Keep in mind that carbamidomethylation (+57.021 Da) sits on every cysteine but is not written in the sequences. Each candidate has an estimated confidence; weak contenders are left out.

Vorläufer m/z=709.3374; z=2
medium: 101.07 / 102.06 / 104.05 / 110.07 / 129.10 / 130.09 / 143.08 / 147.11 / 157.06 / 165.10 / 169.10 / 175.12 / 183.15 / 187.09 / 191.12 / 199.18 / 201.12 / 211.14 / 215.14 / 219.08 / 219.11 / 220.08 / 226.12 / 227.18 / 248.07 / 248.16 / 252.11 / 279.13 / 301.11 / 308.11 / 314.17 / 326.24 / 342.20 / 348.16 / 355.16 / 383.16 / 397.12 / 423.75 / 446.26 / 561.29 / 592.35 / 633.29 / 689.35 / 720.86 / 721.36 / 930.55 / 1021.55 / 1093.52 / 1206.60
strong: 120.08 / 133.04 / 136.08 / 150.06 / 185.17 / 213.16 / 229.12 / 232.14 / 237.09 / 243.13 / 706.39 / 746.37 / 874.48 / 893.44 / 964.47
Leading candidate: VELLHNPAFCSM (99%)
Chemical formula: C62H96N16O18S2
Error: +5.1 ppm
Share of listed intensity explained: 33%
Bonds covered: 8 of 11
Organism: Mus musculus
Observed mass: 1416.660 Da
Peptide ends: one end was not made by the enzyme
Residues the ladder does not order: V1-E2, L4-H5, P7-A8
Ions assigned: imm. F = 120.08 | y2 = 237.09 | b6 = 706.39 | y1 = 150.06 | imm. C(cam) = 133.04 | b8 = 874.48 | b2 = 229.12 | a2 = 201.12 | imm. H = 110.07 | imm. M = 104.05 | y3 = 397.12 | b5 = 592.35 | b9 = 1021.55 | imm. E = 102.06 | b3 = 342.20 | y2-H2O = 219.08

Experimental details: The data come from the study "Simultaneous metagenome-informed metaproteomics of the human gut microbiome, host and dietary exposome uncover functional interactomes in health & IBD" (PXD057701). Organisms in this study: Homo sapiens and Mus musculus. Proteolysis was carried out with trypsin. Fragmentation: HCD.